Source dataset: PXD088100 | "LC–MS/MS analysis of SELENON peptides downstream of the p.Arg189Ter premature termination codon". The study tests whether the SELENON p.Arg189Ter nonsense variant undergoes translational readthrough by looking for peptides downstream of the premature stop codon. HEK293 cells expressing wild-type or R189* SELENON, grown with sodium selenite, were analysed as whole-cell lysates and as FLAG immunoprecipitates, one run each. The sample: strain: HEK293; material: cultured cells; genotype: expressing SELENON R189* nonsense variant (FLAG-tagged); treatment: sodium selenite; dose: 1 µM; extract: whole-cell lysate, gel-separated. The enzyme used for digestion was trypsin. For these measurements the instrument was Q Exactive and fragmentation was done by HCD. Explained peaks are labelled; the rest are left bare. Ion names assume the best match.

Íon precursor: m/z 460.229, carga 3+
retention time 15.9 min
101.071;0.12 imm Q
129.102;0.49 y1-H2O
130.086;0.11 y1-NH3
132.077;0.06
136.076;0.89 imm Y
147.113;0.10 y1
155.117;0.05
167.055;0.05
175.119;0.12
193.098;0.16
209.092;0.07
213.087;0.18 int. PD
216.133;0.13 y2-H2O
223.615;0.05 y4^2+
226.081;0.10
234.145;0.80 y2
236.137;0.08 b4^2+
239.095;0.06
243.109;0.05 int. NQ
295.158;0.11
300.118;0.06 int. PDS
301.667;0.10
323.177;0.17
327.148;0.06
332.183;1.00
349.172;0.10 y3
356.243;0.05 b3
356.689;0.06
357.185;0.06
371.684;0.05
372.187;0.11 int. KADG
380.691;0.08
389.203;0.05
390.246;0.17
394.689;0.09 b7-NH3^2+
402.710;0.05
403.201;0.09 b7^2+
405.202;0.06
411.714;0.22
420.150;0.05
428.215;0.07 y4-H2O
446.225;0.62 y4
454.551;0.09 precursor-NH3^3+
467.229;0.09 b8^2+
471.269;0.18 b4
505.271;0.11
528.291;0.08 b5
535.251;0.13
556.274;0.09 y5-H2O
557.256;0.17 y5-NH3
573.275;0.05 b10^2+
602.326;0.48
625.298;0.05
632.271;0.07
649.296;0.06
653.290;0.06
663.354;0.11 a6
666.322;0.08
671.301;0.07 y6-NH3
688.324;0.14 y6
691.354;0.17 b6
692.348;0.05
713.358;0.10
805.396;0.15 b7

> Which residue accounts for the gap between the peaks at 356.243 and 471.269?
Delta = 115.026; match: aspartate (D) (residue mass 115.027).

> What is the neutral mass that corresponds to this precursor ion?
Computed: 1377.665 Da. Method: (m/z − 1.00728) × 3.

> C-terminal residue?
It is lysine (K).

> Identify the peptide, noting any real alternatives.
{"RKADGYNQPDSK": "99%"}